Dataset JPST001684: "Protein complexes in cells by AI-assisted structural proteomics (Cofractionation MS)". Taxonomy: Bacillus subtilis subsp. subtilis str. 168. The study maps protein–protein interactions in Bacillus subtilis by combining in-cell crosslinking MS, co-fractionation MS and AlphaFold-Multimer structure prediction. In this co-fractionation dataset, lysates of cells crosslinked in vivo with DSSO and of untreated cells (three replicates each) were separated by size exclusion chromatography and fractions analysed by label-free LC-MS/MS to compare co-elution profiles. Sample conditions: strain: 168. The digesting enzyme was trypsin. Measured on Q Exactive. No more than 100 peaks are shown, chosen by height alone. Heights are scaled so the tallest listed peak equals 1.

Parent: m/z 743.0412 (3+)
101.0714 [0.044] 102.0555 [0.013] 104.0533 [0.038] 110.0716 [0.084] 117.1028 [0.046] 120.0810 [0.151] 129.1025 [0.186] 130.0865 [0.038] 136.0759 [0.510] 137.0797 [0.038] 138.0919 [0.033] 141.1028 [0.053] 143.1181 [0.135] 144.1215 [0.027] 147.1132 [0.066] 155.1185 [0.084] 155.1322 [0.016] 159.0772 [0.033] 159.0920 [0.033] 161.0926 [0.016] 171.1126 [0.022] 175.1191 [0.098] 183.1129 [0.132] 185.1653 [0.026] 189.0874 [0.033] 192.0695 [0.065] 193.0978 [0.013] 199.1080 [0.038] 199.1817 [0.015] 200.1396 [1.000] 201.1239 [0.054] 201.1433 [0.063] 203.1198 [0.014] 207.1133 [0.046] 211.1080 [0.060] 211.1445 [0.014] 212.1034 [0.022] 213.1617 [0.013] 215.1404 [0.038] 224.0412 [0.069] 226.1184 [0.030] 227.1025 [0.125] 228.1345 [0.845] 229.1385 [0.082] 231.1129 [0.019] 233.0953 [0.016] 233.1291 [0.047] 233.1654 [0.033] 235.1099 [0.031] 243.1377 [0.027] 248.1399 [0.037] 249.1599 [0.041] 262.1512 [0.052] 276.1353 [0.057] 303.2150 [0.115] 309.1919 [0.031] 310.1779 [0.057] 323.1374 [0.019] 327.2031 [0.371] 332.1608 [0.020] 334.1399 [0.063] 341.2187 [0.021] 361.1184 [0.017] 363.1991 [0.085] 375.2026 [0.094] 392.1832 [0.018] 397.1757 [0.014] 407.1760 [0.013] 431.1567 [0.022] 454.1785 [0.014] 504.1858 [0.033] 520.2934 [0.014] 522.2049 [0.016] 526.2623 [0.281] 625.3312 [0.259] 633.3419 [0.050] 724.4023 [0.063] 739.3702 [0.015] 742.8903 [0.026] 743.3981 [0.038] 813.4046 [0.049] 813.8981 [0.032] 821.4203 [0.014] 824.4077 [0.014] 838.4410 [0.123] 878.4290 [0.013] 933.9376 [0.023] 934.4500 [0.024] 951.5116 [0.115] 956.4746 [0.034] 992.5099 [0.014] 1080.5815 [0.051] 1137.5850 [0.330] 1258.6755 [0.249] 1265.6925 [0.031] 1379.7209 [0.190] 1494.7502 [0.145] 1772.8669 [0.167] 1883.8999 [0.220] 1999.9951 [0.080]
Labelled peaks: 175.1191 (y1) | 262.1512 (y2) | 363.1991 (y3) | 526.2623 (y4) | 625.3312 (y5) | 724.4023 (y6) | 838.4410 (y7) | 1080.5815 (y9) | 1137.5850 (y10) | 1265.6925 (y11) | 633.3419 (y11^2) | 1379.7209 (y12) | 1494.7502 (y13) | 813.4046 (y14^2) | 1772.8669 (y15) | 1999.9951 (y17) | 228.1345 (b2) | 327.2031 (b3) | 821.4203 (y7-17) | 739.3702 (y13-17^2) | 878.4290 (y15-17^2) | 1883.8999 (y16-17) | 211.1080 (b2-17) | 309.1919 (b3-18) | 310.1779 (b3-17) | 200.1396 (a2) | 161.0926 (int. TS-28) | 185.1653 (int. LV-28) | 189.0874 (int. TS) | 213.1617 (int. LV) | 248.1399 (int. QF-28) | 276.1353 (int. QF) | 341.2187 (int. LVQ) | 361.1184 (int. MN[Deamidated]N) | 375.2026 (int. VQF) | 407.1760 (int. QFM) | 522.2049 (int. QFMN[Deamidated]) | 101.0714 (immonium Q) | 102.0555 (immonium E) | 104.0533 (immonium M) | 120.0810 (immonium F) | 136.0759 (immonium Y) | 137.0797 (immonium Y+i) | 201.1433 (a2+i) | 229.1385 (b2+i)
Peptide: NLVQFMN[Deamidated]NKGELNVVYTSR
Chance of being right: 0.70
Runners-up: NLVQFMNN[Deamidated]KGELNVVYTSR - 0.25
The fragments leave the site open.
Protein's organism: Bacillus subtilis